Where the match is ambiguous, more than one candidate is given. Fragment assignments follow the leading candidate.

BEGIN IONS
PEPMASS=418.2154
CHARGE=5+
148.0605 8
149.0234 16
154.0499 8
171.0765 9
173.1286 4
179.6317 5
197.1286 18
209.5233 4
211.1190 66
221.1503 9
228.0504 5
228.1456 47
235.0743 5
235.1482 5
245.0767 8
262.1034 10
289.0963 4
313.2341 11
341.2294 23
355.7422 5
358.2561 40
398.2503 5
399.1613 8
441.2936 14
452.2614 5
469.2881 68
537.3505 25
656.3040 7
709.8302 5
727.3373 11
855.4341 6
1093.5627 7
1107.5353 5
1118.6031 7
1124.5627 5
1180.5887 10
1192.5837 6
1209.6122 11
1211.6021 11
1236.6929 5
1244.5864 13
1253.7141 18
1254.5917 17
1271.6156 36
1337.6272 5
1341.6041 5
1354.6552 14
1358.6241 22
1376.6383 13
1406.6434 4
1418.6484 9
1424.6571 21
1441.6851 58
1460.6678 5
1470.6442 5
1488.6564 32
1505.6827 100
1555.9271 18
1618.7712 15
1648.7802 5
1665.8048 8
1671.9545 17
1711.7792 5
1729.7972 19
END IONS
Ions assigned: y1 +E at 148.0605, y2 +N at 262.1034, y3 +H at 399.1613, y5 +KE at 656.3040, y6 +A at 727.3373, y7 +K at 855.4341, y10 +C[Carbamidomethyl]QK at 1271.6156, y11 +M[Oxidation] at 1418.6484, y11++ at 709.8302, y12 +S at 1505.6827, y13 +I at 1618.7712, b2 +AR at 228.1456, b3 +L at 341.2294, b4 +Q at 469.2881, b4++ at 235.1482, y2-NH3 at 245.0767, y10-NH3 at 1254.5917, y11-CH4SO at 1354.6552, y12-CH4SO at 1441.6851, y12-NH3 at 1488.6564, y14-NH3 at 1729.7972, b2-NH3 at 211.1190, b4-NH3 at 452.2614, a3 at 313.2341, a4 at 441.2936, int(SM[Oxidation]) at 235.0743, int(C[Carbamidomethyl]Q) at 289.0963, int(RLQ) at 398.2503
Proposed peptides:
1. ARLQISM[Oxidation]C[Carbamidomethyl]QKKAKEHNE	99%
Elemental formula: C85H147N29O28S2; Intensity explained: 62%; Backbone bonds with an ion: 12 of 16; Protein: Peptidyl-prolyl cis-trans isomerase FKBP5 (FKBP5, Q13451); Protein positions: 387-403; Protein's organism: Homo sapiens; Precursor neutral mass: 2086.041 Da; Termini: one end was not made by the enzyme; Residues whose order the peaks leave open: A1-R2, C8-K10, K13-E14

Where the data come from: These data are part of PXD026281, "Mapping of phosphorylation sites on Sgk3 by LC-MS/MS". Organism(s): Homo sapiens. The study maps phosphorylation sites on recombinant human Sgk3 kinase purified from two expression hosts, insect Sf9 cells and human HEK 293T cells, to check stimulation loop, turn motif and hydrophobic motif phosphorylation. Each purified protein was digested with GluC and analysed by LC-MS/MS. Affinity- and ion-exchange-purified Sgk3 was reduced, alkylated with iodoacetamide, digested with GluC in urea/ammonium bicarbonate, and desalted on C18 stagetips. Nano-LC on a C18 column with a 60 min gradient, then data-dependent HCD on a Q Exactive HF or HF-X. Sample details: strain: HEK 293T cells (expression host); material: purified recombinant Sgk3 protein; extract: GluC digest. enzyme=Glu-C. Where isotope peaks gave a fragment's charge, it was converted to its singly charged m/z.